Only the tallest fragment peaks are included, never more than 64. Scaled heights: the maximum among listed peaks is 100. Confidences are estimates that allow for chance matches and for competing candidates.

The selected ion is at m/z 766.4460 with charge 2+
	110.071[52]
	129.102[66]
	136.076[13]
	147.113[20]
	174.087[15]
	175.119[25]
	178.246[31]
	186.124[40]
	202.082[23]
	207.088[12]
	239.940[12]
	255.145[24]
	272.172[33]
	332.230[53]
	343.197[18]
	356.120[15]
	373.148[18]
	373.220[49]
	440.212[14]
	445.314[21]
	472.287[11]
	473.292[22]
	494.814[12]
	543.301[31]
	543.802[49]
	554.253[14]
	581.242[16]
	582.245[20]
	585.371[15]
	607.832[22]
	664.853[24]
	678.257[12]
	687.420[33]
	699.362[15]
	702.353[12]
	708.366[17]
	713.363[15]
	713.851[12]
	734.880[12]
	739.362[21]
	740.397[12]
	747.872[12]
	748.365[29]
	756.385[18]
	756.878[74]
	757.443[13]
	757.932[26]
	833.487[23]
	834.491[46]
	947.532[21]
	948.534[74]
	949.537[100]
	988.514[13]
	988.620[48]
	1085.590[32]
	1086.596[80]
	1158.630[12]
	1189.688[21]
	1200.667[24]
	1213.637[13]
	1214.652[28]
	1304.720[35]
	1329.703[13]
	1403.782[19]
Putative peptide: KVDNSPVFTVIK(+57.02)K, 90%
Molecular formula: C70H118N18O20
Precursor mass error: +0.3 ppm
Intensity explained: 24%
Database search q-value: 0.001
Observed mass: 1530.877 Da
Fragment annotation: 129.102 -> y1-H2O; 147.113 -> y1; 332.230 -> y2; 343.197 -> b3; 440.212 -> b4-NH3; 445.314 -> y3; 494.814 -> y8++; 740.397 -> b7; 757.443 -> p-H2O++; 757.932 -> p-NH3++; 988.514 -> b9; 988.620 -> y8; 1189.688 -> y10; 1200.667 -> b11; 1304.720 -> y11; 1403.782 -> y12

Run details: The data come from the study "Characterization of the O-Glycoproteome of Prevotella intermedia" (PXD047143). Species of origin: Prevotella intermedia ATCC 25611 = DSM 20706. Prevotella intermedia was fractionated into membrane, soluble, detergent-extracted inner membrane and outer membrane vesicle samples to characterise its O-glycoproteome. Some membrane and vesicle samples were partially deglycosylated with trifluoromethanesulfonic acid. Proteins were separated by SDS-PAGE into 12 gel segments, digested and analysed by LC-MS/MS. Recorded for this sample: strain: ATCC 25611. The digest was prepared with trypsin. The spectra were recorded on Orbitrap Fusion Lumos.